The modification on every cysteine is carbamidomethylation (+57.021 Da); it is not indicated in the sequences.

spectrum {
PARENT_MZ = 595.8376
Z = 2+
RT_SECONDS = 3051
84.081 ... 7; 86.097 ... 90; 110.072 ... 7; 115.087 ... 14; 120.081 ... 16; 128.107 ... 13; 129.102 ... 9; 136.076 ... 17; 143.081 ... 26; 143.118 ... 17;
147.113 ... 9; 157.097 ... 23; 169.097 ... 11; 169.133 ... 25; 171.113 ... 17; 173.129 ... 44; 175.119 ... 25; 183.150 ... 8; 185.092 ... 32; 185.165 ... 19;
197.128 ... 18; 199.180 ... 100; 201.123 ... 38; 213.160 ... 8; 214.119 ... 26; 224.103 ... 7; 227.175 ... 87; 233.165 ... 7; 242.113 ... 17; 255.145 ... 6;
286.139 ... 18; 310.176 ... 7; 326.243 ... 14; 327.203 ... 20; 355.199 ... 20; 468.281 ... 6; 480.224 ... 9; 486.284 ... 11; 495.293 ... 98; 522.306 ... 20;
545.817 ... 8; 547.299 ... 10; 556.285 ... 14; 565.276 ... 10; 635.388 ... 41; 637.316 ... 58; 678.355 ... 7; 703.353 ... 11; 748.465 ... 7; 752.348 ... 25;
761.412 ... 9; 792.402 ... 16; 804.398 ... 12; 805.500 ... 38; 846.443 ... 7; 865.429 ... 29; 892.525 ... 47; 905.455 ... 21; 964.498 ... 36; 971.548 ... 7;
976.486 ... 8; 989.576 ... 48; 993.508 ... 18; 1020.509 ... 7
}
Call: LLVIDPTEYK [99%]
Modifications: none; Elemental formula: C56H91N11O17; Calculated monoisotopic mass: 1189.6594 Da; Mass error: +1.0 ppm; Species: Psylliodes chrysocephalus; Observed mass: 1189.661 Da
Annotated peaks: 199.180 (a2) | 86.097 (immonium L/I) | 227.175 (b2) | 637.316 (y5) | 964.498 (y8) | 865.429 (y7) | 752.348 (y6) | 136.076 (immonium Y) | 326.243 (b3) | 129.102 (y1-H2O) | 147.113 (y1) | 84.081 (immonium K-NH3) | 310.176 (y2)
Probable second peptide in the scan: VADINLADFGR (2+, m/z 595.81): 171.113 (b2) | 175.119 (y1) | 286.139 (b3) | 565.276 (y5) | 678.355 (y6) | 792.402 (y7) | 1020.509 (y9)

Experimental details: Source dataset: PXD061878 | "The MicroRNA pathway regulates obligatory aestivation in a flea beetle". The analysed material came from Psylliodes chrysocephalus. Recorded for this sample: material: whole body, adult females (pool of 4). Peptides were generated by digestion with trypsin. Instrument: Q Exactive (fragmentation by HCD).